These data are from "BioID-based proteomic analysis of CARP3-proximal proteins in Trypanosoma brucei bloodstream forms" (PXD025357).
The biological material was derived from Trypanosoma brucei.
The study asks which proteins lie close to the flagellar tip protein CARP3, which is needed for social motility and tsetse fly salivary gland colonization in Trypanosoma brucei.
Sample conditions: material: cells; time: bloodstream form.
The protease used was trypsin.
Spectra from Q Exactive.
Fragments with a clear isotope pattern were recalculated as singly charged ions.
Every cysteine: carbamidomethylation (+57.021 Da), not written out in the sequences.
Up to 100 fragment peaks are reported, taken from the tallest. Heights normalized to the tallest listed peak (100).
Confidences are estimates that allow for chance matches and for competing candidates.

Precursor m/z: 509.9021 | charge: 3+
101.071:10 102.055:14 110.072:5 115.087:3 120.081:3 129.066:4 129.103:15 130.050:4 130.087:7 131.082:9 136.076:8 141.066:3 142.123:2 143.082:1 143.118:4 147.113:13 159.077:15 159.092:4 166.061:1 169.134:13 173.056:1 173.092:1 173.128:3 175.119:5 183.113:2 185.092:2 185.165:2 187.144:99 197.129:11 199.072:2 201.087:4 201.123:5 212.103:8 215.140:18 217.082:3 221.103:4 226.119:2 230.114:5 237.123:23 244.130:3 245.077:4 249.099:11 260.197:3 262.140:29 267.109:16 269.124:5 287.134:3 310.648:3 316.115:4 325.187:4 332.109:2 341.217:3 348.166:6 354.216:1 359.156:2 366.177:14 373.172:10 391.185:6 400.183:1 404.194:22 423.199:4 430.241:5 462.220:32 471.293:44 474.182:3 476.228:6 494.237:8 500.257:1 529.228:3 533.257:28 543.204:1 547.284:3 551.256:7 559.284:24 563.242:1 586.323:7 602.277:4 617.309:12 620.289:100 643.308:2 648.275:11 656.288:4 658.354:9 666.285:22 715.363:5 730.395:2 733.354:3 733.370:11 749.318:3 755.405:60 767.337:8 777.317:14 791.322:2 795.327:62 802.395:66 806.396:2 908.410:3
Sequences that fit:
#1 EHVGAGDEISAAEDK | 0.99
Elemental formula: C62H98N18O27
Theoretical neutral mass: 1526.6849 Da
Precursor error: -0.3 ppm
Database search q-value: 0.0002
Source protein: Nodulin-like domain-containing protein (Tb07.2F2.90, Q57VL5)
Residues: 315-329
Protein's organism: Trypanosoma brucei
Measured neutral mass: 1526.684 Da
Stretches of unproven order: E1-H2
Peaks accounted for: 101.07 is internal GA-CO, 102.06 is a1, 110.07 is imm(H), 115.09 is internal AA-CO, 129.07 is internal GA, 129.10 is y1-H2O, 130.09 is y1-NH3, 131.08 is internal SA-CO, 141.07 is internal SA-H2O, 143.08 is internal AA, 147.11 is y1, 159.08 is internal SA, 173.06 is internal GD, 173.09 is internal AE-CO, 173.13 is internal IS-CO, 183.11 is internal IS-H2O, 201.09 is internal AE, 201.12 is internal IS, 212.10 is b4++, 217.08 is internal DE-CO, 230.11 is internal SAA, 244.13 is y2-H2O, 245.08 is internal DE, 249.10 is b2-H2O, 262.14 is y2, 267.11 is b2, 310.65 is y6++, 316.12 is internal AED, 348.17 is b3-H2O, 359.16 is internal SAAE, 366.18 is b3, 373.17 is y3-H2O, 391.19 is y3, 423.20 is b4, 462.22 is y4, 476.23 is b5-H2O, 494.24 is b5, 533.26 is y5, 551.26 is b6, 602.28 is y6-H2O, 620.29 is y6, 648.28 is b7-H2O, 666.29 is b7, 715.36 is y7-H2O, 733.37 is y7, 767.34 is a8, 777.32 is b8-H2O, 795.33 is b8, 908.41 is b9